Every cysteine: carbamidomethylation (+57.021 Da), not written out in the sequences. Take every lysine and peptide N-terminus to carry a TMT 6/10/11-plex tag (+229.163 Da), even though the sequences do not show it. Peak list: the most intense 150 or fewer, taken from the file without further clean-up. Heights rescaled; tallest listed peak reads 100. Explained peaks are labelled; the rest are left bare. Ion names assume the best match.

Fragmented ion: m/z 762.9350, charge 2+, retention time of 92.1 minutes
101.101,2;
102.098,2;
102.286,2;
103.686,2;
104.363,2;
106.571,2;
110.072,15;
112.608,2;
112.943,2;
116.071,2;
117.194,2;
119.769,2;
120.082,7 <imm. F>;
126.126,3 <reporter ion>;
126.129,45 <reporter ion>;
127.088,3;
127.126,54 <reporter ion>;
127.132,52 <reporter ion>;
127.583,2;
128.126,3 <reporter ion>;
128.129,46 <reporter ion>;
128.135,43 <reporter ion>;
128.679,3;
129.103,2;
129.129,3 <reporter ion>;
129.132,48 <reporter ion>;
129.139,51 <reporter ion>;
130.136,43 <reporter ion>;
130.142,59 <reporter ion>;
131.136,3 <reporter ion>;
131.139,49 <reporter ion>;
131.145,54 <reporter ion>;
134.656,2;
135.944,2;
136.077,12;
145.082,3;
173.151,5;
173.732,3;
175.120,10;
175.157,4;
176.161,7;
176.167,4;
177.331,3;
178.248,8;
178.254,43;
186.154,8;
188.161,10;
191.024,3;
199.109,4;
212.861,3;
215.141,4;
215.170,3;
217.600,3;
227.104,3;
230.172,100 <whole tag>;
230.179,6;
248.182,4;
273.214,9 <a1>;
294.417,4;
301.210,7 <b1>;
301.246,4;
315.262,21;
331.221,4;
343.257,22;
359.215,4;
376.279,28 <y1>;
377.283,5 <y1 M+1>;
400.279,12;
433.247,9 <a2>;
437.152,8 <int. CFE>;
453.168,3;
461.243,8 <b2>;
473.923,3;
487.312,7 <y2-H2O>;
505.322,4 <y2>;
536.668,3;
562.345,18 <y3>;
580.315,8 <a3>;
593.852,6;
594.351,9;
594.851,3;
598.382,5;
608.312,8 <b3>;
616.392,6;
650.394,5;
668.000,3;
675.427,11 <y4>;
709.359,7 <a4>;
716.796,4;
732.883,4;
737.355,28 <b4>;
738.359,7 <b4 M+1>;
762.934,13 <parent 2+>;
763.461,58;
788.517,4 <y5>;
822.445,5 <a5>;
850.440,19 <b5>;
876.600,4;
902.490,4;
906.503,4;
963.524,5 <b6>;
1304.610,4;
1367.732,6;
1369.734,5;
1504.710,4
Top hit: ACFEIIGEK
Posterior probability: 0.99
Modifications: only the fixed ones
Monoisotopic mass: 1523.8423 Da
Mass error: +8.6 ppm
Backbone bonds with an ion: 8 of 8
Organism: Desulfitobacterium hafniense
Residues whose order the peaks leave open: none

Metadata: The origin of the sample is Desulfitobacterium hafniense DCB-2. Recorded for this sample: strain: DCB-2; material: cells; extract: OFF-Gel peptide fraction; fraction: 02. The protease here was trypsin. Fragmentation was carried out by HCD, with Orbitrap Fusion Lumos as the instrument.